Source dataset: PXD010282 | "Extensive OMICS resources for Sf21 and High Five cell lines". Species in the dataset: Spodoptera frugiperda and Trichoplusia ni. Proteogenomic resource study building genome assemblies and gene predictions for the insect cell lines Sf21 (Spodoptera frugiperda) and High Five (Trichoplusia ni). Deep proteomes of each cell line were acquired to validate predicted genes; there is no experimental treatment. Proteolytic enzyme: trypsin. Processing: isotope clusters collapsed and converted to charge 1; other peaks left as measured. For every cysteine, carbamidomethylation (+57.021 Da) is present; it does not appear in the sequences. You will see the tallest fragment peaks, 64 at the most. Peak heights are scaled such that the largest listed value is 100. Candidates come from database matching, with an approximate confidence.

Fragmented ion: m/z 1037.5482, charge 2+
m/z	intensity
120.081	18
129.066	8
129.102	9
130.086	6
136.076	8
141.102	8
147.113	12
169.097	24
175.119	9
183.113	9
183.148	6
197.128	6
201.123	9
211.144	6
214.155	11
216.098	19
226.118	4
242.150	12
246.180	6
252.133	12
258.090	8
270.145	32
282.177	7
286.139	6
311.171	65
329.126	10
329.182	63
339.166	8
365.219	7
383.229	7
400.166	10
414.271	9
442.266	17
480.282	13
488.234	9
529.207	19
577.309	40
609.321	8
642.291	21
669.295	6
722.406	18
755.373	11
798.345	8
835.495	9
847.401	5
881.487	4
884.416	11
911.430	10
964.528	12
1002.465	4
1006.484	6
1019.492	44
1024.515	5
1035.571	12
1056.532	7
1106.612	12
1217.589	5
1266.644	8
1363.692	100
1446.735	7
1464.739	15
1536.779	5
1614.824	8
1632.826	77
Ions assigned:
  147.113 y1
  246.180 y2
  480.282 y4
  609.321 y5
  722.406 y6
  835.495 y7
  964.528 y8
  1035.571 y9
  1106.612 y10
  1266.644 y11
  1363.692 y12
  1464.739 y13
  1632.826 y15
  201.123 b2
  329.182 b3
  442.266 b4
  129.102 y1-18
  130.086 y1-17
  1446.735 y13-18
  1614.824 y15-18
  183.113 b2-18
  311.171 b3-18
  414.271 a4
  141.102 PA-28 internal
  169.097 PA internal
  183.148 LP-28 internal
  211.144 LP internal
  214.155 QL-28 internal
  216.098 SQ internal
  242.150 QL internal
  252.133 PAT-18 internal
  258.090 PC internal
  270.145 PAT internal
  329.126 PCA internal
  383.229 LPAT internal
  400.166 PCAA internal
  529.207 PCAAE internal
  642.291 PCAAEI internal
  120.081 F immonium
Candidates, best first:
- LSQLPATPCAAEILESFVK | confident, 99%
Modifications: only the fixed ones
Monoisotopic mass: 2073.0816 Da
Bond coverage: 15 of 18